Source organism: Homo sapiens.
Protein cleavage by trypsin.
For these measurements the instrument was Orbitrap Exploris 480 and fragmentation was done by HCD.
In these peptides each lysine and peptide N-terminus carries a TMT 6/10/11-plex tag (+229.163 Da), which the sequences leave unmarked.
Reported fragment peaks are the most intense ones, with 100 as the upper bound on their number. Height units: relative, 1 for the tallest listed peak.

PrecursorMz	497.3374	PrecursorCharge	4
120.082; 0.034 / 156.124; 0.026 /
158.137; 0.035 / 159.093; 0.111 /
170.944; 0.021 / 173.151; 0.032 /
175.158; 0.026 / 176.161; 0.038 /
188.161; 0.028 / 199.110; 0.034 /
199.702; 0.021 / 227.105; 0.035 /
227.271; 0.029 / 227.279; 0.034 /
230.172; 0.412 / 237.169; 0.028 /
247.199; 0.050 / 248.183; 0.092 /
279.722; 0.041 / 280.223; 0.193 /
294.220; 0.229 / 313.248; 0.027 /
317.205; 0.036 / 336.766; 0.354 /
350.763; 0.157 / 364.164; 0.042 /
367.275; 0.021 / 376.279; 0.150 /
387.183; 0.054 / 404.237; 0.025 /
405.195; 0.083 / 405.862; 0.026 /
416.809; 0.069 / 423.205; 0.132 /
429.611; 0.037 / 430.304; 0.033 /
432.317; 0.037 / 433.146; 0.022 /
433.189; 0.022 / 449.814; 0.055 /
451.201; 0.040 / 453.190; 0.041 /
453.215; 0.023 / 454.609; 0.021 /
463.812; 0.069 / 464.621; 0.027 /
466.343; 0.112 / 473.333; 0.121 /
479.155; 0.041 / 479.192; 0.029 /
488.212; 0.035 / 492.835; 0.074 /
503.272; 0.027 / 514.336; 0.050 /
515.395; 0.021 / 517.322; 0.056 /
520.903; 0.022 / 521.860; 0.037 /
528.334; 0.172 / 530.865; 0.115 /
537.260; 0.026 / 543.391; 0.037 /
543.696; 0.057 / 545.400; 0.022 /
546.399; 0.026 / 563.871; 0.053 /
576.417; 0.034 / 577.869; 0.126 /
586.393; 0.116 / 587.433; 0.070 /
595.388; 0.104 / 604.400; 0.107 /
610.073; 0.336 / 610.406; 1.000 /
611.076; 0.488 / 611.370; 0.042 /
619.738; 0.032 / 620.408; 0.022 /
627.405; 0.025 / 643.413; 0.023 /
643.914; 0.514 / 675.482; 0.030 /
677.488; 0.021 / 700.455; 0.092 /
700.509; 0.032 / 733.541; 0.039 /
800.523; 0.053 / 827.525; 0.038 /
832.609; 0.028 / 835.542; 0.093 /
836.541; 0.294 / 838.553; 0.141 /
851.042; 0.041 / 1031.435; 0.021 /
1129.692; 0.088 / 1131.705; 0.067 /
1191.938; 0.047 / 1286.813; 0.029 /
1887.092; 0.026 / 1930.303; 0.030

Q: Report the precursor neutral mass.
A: Subtract 1.00728 from the m/z and multiply the result by 4: 1985.320 Da.

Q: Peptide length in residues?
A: Length: 9 residues.

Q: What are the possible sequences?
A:
1) KLPEEVVKK 99%

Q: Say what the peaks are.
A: {"643.914": "y7^2+", "230.172": "cleaved tag", "294.220": "b1^2+", "528.334": "b5^2+", "350.763": "b2^2+", "376.279": "y1", "577.869": "b6^2+", "530.865": "y5^2+", "466.343": "y4^2+", "595.388": "y6^2+", "700.455": "y8^2+", "492.835": "precursor-H2O^4+", "587.433": "b1", "416.809": "y3^2+", "463.812": "b4^2+", "733.541": "y2", "429.611": "y7^3+", "521.860": "y5-H2O^2+", "1286.813": "y7", "832.609": "y3", "627.405": "b7^2+", "367.275": "y2^2+"}